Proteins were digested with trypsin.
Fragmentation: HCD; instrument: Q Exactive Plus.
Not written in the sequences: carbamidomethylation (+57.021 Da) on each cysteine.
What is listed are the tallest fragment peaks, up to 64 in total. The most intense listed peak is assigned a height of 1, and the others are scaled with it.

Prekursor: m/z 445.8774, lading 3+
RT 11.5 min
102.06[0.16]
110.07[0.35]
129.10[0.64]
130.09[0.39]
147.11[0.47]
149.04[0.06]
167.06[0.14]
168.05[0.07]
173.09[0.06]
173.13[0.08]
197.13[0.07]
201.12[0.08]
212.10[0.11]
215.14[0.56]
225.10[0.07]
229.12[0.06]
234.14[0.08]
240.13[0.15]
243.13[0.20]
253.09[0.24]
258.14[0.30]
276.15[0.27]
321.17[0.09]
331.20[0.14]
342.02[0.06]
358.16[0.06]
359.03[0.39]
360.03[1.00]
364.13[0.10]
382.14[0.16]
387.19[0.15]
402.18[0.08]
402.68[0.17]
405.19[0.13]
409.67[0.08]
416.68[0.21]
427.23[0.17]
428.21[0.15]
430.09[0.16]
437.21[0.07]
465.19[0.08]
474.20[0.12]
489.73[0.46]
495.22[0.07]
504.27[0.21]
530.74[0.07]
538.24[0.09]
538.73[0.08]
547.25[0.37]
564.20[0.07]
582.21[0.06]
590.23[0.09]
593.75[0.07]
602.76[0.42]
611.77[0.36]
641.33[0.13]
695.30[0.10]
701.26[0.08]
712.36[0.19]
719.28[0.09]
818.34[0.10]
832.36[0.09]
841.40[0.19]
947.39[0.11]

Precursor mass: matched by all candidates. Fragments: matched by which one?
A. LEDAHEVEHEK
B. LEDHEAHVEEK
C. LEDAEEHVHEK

Option B, LEDHEAHVEEK. Match counts for b and y ions: 11 for A, 18 for B and 8 for C.

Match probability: 99%
Explained peaks: immonium E at 102.06; immonium H at 110.07; y1-H2O at 129.10; y1-NH3 at 130.09; y1 at 147.11; int VE-CO at 201.12; a2 at 215.14; int DH-CO at 225.10; int VE at 229.12; b2 at 243.13; int DH at 253.09; y2-H2O at 258.14; y2 at 276.15; y5++ at 321.17; b3 at 358.16; int EDH-H2O at 364.13; int EDH at 382.14; y3-H2O at 387.19; y3 at 405.19; b7++ at 416.68; int EAHV at 437.21; y8++ at 489.73; b4 at 495.22; y4 at 504.27; b9++ at 530.74; y9-H2O++ at 538.24; y9++ at 547.25; y10-H2O++ at 602.76; y10++ at 611.77; y5 at 641.33; b6 at 695.30; y6 at 712.36; b7 at 832.36; y7 at 841.40